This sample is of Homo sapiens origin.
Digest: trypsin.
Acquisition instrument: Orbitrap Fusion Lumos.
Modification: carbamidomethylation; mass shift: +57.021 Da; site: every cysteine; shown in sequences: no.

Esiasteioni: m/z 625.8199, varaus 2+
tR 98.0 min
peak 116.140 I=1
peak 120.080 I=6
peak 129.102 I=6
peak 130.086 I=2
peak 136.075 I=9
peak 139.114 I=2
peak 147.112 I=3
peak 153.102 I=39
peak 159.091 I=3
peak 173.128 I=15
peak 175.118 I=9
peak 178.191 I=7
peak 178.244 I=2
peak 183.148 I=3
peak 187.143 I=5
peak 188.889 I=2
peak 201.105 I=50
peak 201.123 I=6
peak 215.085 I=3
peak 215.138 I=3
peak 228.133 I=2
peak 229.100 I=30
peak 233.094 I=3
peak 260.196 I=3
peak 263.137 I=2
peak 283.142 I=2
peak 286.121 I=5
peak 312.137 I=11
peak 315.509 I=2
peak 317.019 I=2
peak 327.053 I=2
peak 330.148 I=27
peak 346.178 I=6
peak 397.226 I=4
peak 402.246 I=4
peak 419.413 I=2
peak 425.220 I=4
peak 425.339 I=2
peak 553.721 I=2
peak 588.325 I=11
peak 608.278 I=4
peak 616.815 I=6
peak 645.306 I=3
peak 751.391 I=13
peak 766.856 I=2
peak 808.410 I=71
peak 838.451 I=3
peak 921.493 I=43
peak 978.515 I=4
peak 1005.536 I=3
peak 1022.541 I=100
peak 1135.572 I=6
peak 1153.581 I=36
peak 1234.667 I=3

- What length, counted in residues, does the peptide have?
  10 residues long.

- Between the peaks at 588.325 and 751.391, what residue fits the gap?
  Gap 163.066: tyrosine (Y), residue mass 163.063.

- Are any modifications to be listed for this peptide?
  No, nothing to report.

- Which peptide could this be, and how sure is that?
  PMTLGYWNIR (99%)

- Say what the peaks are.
  136.075 immonium Y | 159.091 immonium W | 175.118 y1+ | 187.143 int TL-CO | 201.105 a2+ | 215.085 int MT-H2O | 215.138 int TL | 228.133 int NI | 229.100 b2+ | 233.094 int MT | 312.137 b3-H2O+ | 330.148 b3+ | 346.178 int MTL | 402.246 y3+ | 425.220 b4-H2O+ | 588.325 y4+ | 616.815 p-H2O++ | 645.306 b6-H2O+ | 751.391 y5+ | 808.410 y6+ | 921.493 y7+ | 1022.541 y8+ | 1135.572 y9-H2O+ | 1153.581 y9+